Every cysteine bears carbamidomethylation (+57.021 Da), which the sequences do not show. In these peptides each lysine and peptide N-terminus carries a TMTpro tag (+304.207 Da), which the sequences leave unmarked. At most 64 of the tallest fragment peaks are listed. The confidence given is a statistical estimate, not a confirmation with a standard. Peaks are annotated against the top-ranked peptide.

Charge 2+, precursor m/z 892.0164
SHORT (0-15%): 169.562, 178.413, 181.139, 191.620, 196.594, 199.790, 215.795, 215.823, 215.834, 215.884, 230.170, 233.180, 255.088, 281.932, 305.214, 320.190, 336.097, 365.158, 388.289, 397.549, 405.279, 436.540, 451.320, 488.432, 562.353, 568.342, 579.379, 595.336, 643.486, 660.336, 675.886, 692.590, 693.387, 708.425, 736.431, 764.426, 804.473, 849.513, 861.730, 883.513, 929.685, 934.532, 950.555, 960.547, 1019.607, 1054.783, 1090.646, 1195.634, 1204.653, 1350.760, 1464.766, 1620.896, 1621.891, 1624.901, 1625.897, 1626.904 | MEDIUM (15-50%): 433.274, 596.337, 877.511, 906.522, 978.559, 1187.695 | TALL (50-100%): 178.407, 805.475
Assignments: y1 +K = 451.320, y2 +Q = 579.379, y3 +E = 708.425, y4 +P = 805.475, y5 +T = 906.522, y6 +L = 1019.607, y7 +A = 1090.646, y8 +P = 1187.695, y9 +Y = 1350.760, y9++ = 675.886, b1 +Q = 433.274, b2 +Y = 596.337, b3 +P = 693.387, b4 +A = 764.426, b5 +L = 877.511, b6 +T = 978.559, b8 +PE = 1204.653, y2-NH3 = 562.353, b6-H2O = 960.547, a1 = 405.279, a2 = 568.342, a4 = 736.431, a5 = 849.513, whole tag = 305.214
Best match: QYPALTPEQK
Estimated confidence: high, 99%
Modified residues: only the fixed ones; Formula: C69[13C]14H133N15[15N]4O23; Matched intensity: 58%; Backbone bonds with an ion: 9 of 9; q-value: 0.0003; Measured neutral mass: 1782.018 Da; Termini: one end was not made by the enzyme; Order not fixed by the main ion series: none

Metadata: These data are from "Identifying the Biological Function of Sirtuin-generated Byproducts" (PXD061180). Source organism: Homo sapiens. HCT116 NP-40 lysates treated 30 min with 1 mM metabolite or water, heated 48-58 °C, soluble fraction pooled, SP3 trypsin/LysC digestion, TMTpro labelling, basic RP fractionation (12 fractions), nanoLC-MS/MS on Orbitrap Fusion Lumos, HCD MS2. Conditions of this sample: strain: HCT116; material: cell lysate; extract: soluble fraction after 48-58 °C heat gradient; multiplexed treatments: water control, O-acetyl-ADP-ribose, ADP-ribose, nicotinamide, NAD, AMP (1 mM each). For digestion, trypsin was used. Spectra were recorded on Orbitrap Fusion Lumos using HCD fragmentation.